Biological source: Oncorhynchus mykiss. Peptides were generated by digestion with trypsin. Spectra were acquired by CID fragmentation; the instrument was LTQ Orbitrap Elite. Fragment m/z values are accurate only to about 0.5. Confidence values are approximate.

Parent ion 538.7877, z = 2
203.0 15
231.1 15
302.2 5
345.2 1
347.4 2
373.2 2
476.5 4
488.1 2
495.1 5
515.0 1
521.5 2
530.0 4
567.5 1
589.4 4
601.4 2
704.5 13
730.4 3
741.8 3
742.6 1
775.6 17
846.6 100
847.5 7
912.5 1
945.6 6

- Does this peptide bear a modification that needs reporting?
  None.

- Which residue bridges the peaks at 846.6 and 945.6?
  Subtraction gives 99.0, which matches the residue mass of valine (V) (99.1).

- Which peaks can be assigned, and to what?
  347.4,y3 +TVK
476.5,y4 +E
589.4,y5 +L
704.5,y6 +D
775.6,y7 +A
846.6,y8 +A
945.6,y9 +V
231.1,b2 +MV
302.2,b3 +A
488.1,b5 +AD
601.4,b6 +L
730.4,b7 +E
912.5,b9-H2O
203.0,a2
530.0,parent-H2O++
847.5,y8 isotope

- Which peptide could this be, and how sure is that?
  MVAADLETVK
Reliability: confident, 99%
Other contenders: none in contention

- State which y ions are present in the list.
  y3, y4, y5, y6, y7, y8 and y9.

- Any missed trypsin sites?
  No site was missed.